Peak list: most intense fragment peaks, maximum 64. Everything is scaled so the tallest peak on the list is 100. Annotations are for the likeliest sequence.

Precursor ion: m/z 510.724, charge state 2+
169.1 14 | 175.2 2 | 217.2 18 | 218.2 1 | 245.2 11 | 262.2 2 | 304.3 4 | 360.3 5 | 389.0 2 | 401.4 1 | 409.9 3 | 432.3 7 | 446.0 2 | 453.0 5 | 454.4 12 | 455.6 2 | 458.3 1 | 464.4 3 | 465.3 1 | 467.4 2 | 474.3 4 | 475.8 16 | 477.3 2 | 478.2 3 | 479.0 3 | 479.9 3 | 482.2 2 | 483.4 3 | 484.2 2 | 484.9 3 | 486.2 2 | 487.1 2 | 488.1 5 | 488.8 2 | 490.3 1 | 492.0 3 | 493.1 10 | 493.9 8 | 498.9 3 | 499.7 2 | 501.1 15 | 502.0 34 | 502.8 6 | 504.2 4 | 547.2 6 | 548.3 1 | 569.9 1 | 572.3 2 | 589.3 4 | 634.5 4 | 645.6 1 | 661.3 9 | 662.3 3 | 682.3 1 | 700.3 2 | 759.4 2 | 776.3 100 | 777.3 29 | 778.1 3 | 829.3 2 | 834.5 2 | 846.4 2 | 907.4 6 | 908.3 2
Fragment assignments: y1 at 175.2, a2 at 217.2, b2 at 245.2, y2 at 304.3, b3 at 360.3, y3 at 432.3, y7++ at 454.4, b4 at 474.3, precursor-H2O++ at 502.0, y4 at 547.2, y4 13C at 548.3, b5 at 589.3, y5 at 661.3, y5 13C at 662.3, y6-NH3 at 759.4, y6 at 776.3, y6 13C at 777.3, b7 at 846.4, y7 at 907.4, y7 13C at 908.3
Rank 1: LMDNDQER (almost certain)
Mods: none
Formula: C39H65N13O17S
Explained intensity: 62%
Cleavages seen: 7 of 7
Measured neutral mass: 1019.433 Da
Residues the ladder does not order: none

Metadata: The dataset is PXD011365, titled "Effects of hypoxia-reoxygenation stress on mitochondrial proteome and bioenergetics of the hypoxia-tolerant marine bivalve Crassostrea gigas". Organism of origin: Magallana gigas. Recorded for this sample: material: gill mitochondria; extract: phosphoprotein-enriched mitochondrial proteins. The digesting enzyme was trypsin. Fragments were measured at unit resolution, so match them within 0.5 m/z.